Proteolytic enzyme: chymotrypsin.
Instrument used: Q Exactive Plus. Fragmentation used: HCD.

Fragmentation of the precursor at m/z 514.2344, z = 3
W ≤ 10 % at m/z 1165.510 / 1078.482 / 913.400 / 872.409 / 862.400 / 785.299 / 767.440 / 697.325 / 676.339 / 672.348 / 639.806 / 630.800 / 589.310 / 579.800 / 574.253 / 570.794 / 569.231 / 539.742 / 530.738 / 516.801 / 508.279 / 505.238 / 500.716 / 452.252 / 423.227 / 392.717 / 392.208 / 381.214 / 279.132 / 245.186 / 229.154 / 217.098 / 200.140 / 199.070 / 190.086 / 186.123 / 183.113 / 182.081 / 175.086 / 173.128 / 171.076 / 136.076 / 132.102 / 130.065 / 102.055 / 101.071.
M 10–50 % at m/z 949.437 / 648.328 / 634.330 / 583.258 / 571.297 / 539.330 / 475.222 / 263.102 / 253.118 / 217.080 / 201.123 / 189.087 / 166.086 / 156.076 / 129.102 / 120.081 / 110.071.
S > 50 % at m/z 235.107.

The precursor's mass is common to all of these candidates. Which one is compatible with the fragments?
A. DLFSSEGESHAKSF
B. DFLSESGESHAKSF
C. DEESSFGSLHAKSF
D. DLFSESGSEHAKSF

B, DFLSESGESHAKSF. Per candidate, the matched b and y ions number 11 for A, 15 for B, 5 for C and 12 for D.

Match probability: 99%
Interpreted peaks: [(166.086, "y1"), (253.118, "y2"), (381.214, "y3"), (452.252, "y4"), (589.310, "y5"), (676.339, "y6"), (862.400, "y8"), (949.437, "y9"), (475.222, "y9^2"), (1078.482, "y10"), (539.742, "y10^2"), (1165.510, "y11"), (583.258, "y11^2"), (639.806, "y12^2"), (263.102, "b2"), (571.297, "y5-18"), (530.738, "y10-18^2"), (630.800, "y12-18^2"), (574.253, "b5-18"), (235.107, "a2"), (173.128, "internal LS-28"), (183.113, "internal LS-18"), (189.087, "internal SE-28"), (199.070, "internal SE-18"), (200.140, "internal AK"), (201.123, "internal LS"), (217.080, "internal SE"), (102.055, "imm. E"), (110.071, "imm. H"), (120.081, "imm. F")]